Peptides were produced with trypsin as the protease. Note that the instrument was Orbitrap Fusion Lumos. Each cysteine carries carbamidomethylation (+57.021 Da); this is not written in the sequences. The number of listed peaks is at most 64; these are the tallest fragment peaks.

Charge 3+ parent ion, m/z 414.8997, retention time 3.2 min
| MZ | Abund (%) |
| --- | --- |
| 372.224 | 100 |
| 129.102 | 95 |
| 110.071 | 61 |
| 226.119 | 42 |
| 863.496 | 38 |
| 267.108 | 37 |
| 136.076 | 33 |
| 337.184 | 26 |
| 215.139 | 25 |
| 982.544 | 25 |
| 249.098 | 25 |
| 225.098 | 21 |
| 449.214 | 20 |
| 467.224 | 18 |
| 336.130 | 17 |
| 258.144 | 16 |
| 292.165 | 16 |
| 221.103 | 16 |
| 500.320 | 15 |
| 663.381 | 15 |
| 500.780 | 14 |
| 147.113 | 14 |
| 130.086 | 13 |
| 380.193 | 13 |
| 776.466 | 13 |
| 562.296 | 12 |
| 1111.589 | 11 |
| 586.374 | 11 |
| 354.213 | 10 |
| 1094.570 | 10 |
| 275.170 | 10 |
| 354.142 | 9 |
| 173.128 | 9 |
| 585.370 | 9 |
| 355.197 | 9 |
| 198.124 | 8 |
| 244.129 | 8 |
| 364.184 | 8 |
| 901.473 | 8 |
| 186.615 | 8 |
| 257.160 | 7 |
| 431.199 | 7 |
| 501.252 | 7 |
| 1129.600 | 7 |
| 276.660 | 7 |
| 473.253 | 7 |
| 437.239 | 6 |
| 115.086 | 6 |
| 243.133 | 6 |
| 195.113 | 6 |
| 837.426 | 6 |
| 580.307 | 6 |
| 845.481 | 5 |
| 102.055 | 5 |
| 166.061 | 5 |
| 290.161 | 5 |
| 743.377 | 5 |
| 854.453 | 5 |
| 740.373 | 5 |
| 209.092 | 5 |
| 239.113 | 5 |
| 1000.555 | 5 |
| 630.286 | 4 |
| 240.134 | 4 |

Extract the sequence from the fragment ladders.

Charge 3+ and m/z 414.8997 put the neutral mass of the precursor at 1241.677 Da.

The y series goes from the C-terminus, and its starting value is water plus a proton (19.018):
y1 147.113: +128.095 = K
y2 275.170: +128.057 = Q
y3 372.224: +97.054 = P
y4 500.320: +128.096 = K
y5 663.381: +163.061 = Y
y6 776.466: +113.085 = L/I
y7 863.496: +87.030 = S
y8 1000.555: +137.059 = H
y9 1129.600: +129.045 = E
Interval from the last y ion to the full peptide (MH+): 113.08 = L/I

b ions, from the N-terminus, starting at a proton (1.007):
b2 243.133: +242.126 = a mass that would fit E + L/I, or K + N
b3 380.193: +137.060 = H
b4 467.224: +87.031 = S
b5 580.307: +113.083 = L/I
b6 743.377: +163.070 = Y

So the match is LEHSLYKPQK, and its mass works out to 1241.677 Da. The steps do not tell L from I, so the letters chosen there are not shown by the ladders.

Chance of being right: 99%
Fragment annotation: 147.113 is y1 | 275.170 is y2 | 372.224 is y3 | 186.615 is y3++ | 500.320 is y4 | 663.381 is y5 | 776.466 is y6 | 863.496 is y7 | 1000.555 is y8 | 500.780 is y8++ | 1129.600 is y9 | 243.133 is b2 | 380.193 is b3 | 467.224 is b4 | 580.307 is b5 | 743.377 is b6 | 129.102 is y1-H2O | 130.086 is y1-NH3 | 257.160 is y2-H2O | 258.144 is y2-NH3 | 354.213 is y3-H2O | 355.197 is y3-NH3 | 845.481 is y7-H2O | 982.544 is y8-H2O | 1111.589 is y9-H2O | 449.214 is b4-H2O | 562.296 is b5-H2O | 215.139 is a2 | 198.124 is internal-PQ-CO | 225.098 is internal-HS | 226.119 is internal-PQ | 239.113 is internal-EH-CO | 249.098 is internal-EH-H2O | 267.108 is internal-EH | 292.165 is internal-YK | 336.130 is internal-EHS-H2O | 354.142 is internal-EHS | 364.184 is internal-SLY | 102.055 is imm. E | 110.071 is imm. H | 136.076 is imm. Y